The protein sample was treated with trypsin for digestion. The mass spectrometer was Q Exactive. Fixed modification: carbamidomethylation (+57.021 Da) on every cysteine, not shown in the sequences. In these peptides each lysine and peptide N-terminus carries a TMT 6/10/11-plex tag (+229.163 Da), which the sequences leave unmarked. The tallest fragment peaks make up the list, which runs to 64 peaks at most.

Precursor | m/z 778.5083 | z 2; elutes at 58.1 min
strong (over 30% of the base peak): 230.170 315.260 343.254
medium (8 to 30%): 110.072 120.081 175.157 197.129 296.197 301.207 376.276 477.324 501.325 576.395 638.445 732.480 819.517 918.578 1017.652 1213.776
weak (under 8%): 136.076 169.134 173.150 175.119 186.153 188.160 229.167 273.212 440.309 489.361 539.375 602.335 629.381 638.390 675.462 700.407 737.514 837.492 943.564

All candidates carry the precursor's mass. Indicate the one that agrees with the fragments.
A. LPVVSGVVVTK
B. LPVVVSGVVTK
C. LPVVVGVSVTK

LPVVVSGVVTK (B). Totals of matched b and y ions: 11 for A, 14 for B and 12 for C.

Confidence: 0.99
Ions assigned:
internal PV-CO 169.134
internal PV 197.129
intact tag 230.170
internal PVV 296.197
a1 315.260
b1 343.254
y1 376.276
b2 440.309
y2 477.324
b3 539.375
y3 576.395
b4 638.445
y4 675.462
y5 732.480
b5 737.514
y6 819.517
y7 918.578
y8 1017.652
y10 1213.776